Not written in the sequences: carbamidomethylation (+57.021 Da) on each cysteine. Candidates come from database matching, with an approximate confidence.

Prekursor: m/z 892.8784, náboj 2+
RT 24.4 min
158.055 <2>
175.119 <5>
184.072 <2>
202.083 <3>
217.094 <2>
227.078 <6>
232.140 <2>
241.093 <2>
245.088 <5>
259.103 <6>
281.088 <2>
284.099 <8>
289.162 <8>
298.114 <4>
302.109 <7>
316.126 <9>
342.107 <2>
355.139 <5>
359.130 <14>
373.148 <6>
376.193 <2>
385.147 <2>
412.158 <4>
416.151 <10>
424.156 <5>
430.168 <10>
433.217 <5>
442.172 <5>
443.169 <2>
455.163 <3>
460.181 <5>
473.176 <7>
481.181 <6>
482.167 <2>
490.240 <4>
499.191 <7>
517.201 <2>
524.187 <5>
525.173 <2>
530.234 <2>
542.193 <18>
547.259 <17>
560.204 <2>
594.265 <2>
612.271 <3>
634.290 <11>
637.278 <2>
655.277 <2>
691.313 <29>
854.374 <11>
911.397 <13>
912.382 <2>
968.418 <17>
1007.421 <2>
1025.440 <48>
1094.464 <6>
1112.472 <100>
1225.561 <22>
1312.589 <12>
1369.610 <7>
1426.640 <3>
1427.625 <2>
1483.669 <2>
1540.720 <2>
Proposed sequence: [+43.0058]-GGSGGGGSISGGGYGSGGGSGGR
Certainty: medium, 75%
Competing matches: none found
Precursor neutral mass: 1783.742 Da
Marked peaks: 158.055 b(2), 175.119 y(1), 184.072 GSG-H2O internal, 202.083 GSG internal, 217.094 a(3), 227.078 b(3)-H2O, 232.140 y(2), 245.088 b(3), 259.103 GSGG internal, 284.099 b(4)-H2O, 289.162 y(3), 302.109 b(4), 359.130 b(5), 376.193 y(4), 416.151 b(6), 433.217 y(5), 455.163 b(7)-H2O, 473.176 b(7), 490.240 y(6), 530.234 y(7)-NH3, 542.193 b(8)-H2O, 547.259 y(7), 560.204 b(8), 634.290 y(8), 655.277 b(9)-H2O, 691.313 y(9), 854.374 y(10), 911.397 y(11), 968.418 y(12), 1007.421 y(13)-H2O, 1025.440 y(13), 1112.472 y(14), 1225.561 y(15), 1312.589 y(16), 1369.610 y(17), 1426.640 y(18), 1483.669 y(19)

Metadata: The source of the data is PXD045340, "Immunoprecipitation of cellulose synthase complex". The sample was prepared from Arabidopsis thaliana. The study looks for proteins that interact with the cellulose synthase complex in Arabidopsis. It uses GFP-Trap co-immunoprecipitation from seedlings expressing YFP-CESA6 as bait, with a plasma membrane marker, LTi6b-GFP, as the control, followed by LC-MS/MS. Sample details: material: seedlings; genotype: expressing LTi6b-GFP; treatment: control bait LTi6b-GFP; time: 10 days old; extract: GFP-Trap immunoprecipitation, on-bead trypsin digest. Cleaved with trypsin. MS/MS on Q Exactive, fragmentation by HCD.